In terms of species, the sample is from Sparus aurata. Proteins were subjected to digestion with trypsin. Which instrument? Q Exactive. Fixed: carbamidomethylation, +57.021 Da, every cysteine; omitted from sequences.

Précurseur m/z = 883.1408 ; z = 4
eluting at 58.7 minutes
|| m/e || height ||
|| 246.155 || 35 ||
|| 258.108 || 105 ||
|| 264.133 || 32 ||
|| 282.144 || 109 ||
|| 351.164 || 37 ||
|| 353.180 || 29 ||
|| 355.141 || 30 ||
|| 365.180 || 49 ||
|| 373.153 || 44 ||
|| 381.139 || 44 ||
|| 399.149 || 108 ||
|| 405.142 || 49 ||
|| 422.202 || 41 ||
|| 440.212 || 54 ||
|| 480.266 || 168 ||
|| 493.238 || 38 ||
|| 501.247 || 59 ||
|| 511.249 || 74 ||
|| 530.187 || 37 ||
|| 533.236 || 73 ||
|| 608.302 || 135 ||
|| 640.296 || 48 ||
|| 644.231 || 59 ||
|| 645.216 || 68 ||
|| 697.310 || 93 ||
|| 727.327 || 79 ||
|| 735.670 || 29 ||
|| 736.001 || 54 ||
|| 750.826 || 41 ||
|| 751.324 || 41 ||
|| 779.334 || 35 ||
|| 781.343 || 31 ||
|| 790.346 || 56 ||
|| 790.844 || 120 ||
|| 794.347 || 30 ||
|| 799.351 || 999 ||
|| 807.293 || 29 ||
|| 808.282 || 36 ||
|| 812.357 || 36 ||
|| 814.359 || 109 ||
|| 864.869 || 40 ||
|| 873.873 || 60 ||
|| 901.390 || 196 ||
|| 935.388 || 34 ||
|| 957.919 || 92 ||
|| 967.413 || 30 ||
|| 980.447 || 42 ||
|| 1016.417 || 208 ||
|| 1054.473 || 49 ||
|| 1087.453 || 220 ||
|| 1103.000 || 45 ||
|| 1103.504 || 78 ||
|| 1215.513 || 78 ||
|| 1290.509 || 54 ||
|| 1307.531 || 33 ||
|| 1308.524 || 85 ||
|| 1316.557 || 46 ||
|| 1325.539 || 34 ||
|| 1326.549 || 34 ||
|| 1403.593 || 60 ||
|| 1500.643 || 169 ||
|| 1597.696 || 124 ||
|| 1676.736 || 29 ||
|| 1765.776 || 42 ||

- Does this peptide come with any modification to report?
  Modifications to report: none.

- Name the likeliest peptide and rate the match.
  1) QETGMDYKPGMSPPSSAPAPPSTQADSSSCPHAR	99%

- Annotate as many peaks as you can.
  y15 2+	799.351
y10	1087.453
y9	1016.417
y8	901.390
y14	1500.643
y4	480.266
y15	1597.696
y15-NH3 2+	790.844
y7	814.359
int(SPP)	282.144
b4-NH3	399.149
b2	258.108
b19-H2O 2+	957.919
b12-NH3	1308.524
y6	727.327
y22 2+ isotope	1103.504
y11	1215.513
int(PPSTQ)	511.249
y15 3+	533.236
b6-NH3	645.216
y13	1403.593
b17-H2O 2+	873.873
b6-H2O	644.231
y15-H2O 2+	790.346
int(PPSSA)	440.212
y22 3+ isotope	736.001
y21 2+	1054.473
int(TGMD)	405.142
y5	640.296
y12	1316.557
y22 2+	1103.000
int(PGMS)	373.153
y17	1765.776
b14-H2O 2+	751.324
y14 2+	750.826
b5-NH3	530.187
b7-NH3	808.282
y2	246.155
b8-H2O	935.388
b12 isotope	1326.549
b12	1325.539
b12-H2O	1307.531
int(SPP-H2O)	264.133
int(APPS)	353.180
b7-H2O	807.293
y22 3+	735.670